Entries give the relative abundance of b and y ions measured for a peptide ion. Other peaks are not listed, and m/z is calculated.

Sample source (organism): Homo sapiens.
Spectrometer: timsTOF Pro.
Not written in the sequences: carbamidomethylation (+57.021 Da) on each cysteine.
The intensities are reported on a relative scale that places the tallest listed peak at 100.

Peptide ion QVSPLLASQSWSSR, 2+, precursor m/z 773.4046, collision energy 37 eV
315.17 100 b3
349.18 73 y3
535.26 24 y4
638.39 92 b6
837.38 53 y7
908.42 77 y8
1021.51 86 y9
1231.64 90 y11
1318.68 42 y12

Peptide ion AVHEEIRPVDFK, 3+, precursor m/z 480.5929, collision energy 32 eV
303.17 72 y5^2
308.17 60 b3
566.26 8 b5
573.80 93 b10^2
605.33 79 y5
635.33 51 y10^2
761.43 58 y6
835.44 35 b7
874.51 66 y7
1003.56 100 y8
1132.60 32 y9
1146.59 59 b10

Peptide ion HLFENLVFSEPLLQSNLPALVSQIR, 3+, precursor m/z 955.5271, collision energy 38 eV
442.27 57 y8^2
500.77 100 b8^2
503.29 27 y4
527.26 20 b4
544.28 45 b9^2
602.36 36 y5
608.80 59 b10^2
657.33 56 b11^2
713.87 26 b12^2
715.45 29 y6
754.39 45 b6
770.41 53 b13^2
786.48 25 y7
824.99 35 y15^2
834.44 65 b14^2
853.46 29 b7
877.96 13 b15^2
883.54 38 y8
889.51 80 y16^2
934.98 31 b16^2
991.52 49 b17^2
996.62 36 y9
1000.53 41 b8
1040.05 35 b18^2
1110.66 22 y10
1181.64 39 b21^2
1197.69 37 y11
1216.60 18 b10
1307.72 18 y23^2
1539.82 11 b13